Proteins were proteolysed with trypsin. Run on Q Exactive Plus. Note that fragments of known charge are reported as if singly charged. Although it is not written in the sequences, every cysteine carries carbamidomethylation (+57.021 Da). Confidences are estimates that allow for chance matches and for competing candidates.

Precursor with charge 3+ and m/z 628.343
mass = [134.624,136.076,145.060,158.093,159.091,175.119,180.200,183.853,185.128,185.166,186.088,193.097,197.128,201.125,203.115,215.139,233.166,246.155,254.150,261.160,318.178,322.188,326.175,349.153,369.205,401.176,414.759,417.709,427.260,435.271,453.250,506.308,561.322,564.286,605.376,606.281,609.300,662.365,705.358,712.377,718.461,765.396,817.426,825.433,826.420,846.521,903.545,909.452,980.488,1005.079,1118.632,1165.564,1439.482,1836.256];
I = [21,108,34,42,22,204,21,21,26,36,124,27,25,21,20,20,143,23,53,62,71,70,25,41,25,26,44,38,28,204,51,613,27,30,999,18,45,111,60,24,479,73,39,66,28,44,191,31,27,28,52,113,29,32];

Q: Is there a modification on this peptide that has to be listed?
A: No.

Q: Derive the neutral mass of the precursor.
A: That works out to 1882.007 Da: (m/z − 1.00728) × 3.

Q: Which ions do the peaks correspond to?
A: 605.38: y(5), 506.31: y(4), 718.46: y(6), 175.12: y(1), 435.27: y(3), 903.55: y(8), 233.17: a(2), 186.09: internal QG, 1165.56: b(12), 136.08: Y immonium, 765.40: b(7), 318.18: b(3), 322.19: y(2), 261.16: b(2), 1118.63: y(11), 609.30: b(5), 846.52: y(7), 158.09: y(1)-NH3, 349.15: internal GYQ, 145.06: internal SG, 909.45: b(9), 980.49: b(10), 185.13: internal AL

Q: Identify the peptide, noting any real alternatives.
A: FLGYQGVSGAGQIVALFR
ID confidence: 0.99

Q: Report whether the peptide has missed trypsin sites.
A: No missed sites.